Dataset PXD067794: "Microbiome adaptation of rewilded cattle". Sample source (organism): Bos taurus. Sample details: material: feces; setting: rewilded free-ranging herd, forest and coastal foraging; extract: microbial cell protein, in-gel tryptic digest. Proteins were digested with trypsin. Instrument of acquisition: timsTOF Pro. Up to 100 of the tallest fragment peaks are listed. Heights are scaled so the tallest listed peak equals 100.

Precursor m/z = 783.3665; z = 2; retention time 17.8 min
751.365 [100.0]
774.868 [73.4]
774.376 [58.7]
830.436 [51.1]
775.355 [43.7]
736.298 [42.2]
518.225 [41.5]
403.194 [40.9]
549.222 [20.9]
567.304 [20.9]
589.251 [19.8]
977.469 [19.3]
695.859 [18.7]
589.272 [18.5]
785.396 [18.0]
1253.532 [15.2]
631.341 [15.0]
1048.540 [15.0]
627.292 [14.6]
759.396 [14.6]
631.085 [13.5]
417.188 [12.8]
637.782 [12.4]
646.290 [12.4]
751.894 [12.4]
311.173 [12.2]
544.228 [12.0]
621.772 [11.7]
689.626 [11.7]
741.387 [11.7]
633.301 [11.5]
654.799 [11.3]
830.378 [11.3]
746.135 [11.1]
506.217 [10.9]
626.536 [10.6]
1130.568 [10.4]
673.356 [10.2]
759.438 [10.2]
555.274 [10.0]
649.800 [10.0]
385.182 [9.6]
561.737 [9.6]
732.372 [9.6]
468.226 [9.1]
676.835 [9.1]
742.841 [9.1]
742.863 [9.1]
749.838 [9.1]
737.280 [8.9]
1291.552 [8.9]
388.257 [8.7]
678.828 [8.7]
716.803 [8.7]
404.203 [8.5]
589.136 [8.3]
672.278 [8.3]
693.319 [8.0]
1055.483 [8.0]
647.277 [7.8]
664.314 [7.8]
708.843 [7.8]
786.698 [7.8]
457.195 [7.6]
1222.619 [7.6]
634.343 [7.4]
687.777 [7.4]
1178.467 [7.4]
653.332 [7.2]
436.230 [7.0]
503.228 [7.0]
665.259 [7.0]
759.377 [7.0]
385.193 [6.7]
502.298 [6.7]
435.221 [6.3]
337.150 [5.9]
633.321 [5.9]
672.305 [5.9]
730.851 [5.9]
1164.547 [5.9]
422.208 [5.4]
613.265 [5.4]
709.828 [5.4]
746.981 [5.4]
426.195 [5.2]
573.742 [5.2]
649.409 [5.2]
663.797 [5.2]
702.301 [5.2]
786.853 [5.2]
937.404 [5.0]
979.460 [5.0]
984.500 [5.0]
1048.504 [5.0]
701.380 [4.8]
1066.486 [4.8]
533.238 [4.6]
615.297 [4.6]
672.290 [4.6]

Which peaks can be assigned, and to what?
388.257 = y(3) +LQK; 502.298 = y(4) +N; 631.341 = y(5) +E; 759.396 = y(6) +Q; 830.436 = y(7) +A; 977.469 = y(8) +M[Oxidation]; 1048.504 = y(9) +A; 663.797 = y(11)(2+) +YD; 403.194 = b(3) +[Gln->pyro-Glu]-QKY; 518.225 = b(4) +D; 589.251 = b(5) +A; 736.298 = b(6) +M[Oxidation]; 1178.467 = b(10); 1291.552 = b(11) +L; 646.290 = b(11)(2+); 741.387 = y(6)-H2O; 654.799 = y(11)-H2O(2+); 385.182 = b(3)-H2O; 637.782 = b(11)-NH3(2+); 751.365 = parent-CH4SO(2+); 774.376 = parent-H2O(2+); 774.868 = parent-NH3(2+)

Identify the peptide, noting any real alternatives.
[Gln->pyro-Glu]-QKYDAM[Oxidation]AQENLQK (99%)